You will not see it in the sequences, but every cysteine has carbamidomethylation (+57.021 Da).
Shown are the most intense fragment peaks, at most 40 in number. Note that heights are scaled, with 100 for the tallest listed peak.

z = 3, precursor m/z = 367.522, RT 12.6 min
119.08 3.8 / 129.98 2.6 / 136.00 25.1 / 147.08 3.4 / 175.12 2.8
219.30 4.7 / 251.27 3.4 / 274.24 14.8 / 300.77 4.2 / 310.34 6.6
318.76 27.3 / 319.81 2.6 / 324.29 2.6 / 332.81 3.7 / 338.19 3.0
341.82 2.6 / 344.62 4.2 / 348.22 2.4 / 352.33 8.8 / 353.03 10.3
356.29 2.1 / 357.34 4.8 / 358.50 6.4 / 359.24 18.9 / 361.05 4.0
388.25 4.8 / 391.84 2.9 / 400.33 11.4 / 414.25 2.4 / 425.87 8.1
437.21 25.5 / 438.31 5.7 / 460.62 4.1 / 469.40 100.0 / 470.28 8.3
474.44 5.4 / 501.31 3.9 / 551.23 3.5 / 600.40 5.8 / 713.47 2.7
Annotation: 175.12 = y1 +R; 274.24 = y2 +V; 437.21 = y3 +Y; 600.40 = y4 +Y; 300.77 = y4 2+; 713.47 = y5 +I; 357.34 = y5 2+; 425.87 = y6 2+ +H; 469.40 = y7 2+ +S; 388.25 = b3 +YSH; 501.31 = b4 +I; 332.81 = b5 2+ +Y; 414.25 = b6 2+ +Y; 438.31 = y3 isotope
Best hit: YSHIYYVR
Assignment confidence: firm
Alternatives: -
Calculated mass: 1099.5451 Da; Matched intensity: 51%; Bond coverage: 7 of 7; Source protein: Uncharacterized protein (Tb06.26G9.1150, Q586Y7); Residues: 72-79; Precursor neutral mass: 1099.544 Da

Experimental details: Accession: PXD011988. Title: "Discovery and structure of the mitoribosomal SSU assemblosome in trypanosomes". Source organism: Trypanosoma brucei brucei TREU927. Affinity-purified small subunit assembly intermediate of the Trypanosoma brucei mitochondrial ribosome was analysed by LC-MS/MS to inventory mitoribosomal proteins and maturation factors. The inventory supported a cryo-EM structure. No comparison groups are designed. Sample details: strain: TREU927; material: affinity-purified mitoribosomal small subunit assembly intermediate. The digesting enzyme was trypsin. For these measurements the instrument was LTQ Orbitrap Elite. Expect fragment mass errors of up to 0.5 m/z.